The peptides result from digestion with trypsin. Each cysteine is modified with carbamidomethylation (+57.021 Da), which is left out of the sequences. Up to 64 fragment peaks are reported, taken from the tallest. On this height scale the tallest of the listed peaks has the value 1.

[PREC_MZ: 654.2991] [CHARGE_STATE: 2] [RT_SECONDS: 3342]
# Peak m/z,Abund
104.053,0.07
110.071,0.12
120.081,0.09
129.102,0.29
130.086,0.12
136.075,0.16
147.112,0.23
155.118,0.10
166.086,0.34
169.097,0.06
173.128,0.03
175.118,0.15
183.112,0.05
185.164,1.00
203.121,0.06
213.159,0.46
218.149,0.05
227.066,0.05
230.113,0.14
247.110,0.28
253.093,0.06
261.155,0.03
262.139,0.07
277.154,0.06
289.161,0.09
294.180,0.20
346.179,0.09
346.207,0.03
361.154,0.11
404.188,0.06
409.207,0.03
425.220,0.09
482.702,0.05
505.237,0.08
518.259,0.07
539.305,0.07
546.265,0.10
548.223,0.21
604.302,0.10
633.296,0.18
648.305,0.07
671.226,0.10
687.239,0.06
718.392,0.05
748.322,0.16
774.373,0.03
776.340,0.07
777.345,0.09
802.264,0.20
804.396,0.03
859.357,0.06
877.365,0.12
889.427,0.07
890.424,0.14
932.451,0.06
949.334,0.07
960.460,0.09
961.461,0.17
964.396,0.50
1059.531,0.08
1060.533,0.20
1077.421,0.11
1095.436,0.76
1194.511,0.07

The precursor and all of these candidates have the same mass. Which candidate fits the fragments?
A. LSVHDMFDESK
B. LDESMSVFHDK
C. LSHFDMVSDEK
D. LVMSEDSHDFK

Choose D, LVMSEDSHDFK.

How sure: 99%
Explained peaks:
| m/z | ion |
|---|---|
| 147.112 | y1 +K |
| 294.180 | y2 +F |
| 409.207 | y3 +D |
| 546.265 | y4 +H |
| 633.296 | y5 +S |
| 748.322 | y6 +D |
| 877.365 | y7 +E |
| 964.396 | y8 +S |
| 482.702 | y8²⁺ |
| 1095.436 | y9 +M |
| 548.223 | y9²⁺ |
| 1194.511 | y10 +V |
| 213.159 | b2 +LV |
| 129.102 | y1-H2O |
| 130.086 | y1-NH3 |
| 277.154 | y2-NH3 |
| 859.357 | y7-H2O |
| 1077.421 | y9-H2O |
| 185.164 | a2 |
| 253.093 | int(HD) |
| 104.053 | M immonium |
| 110.071 | H immonium |
| 120.081 | F immonium |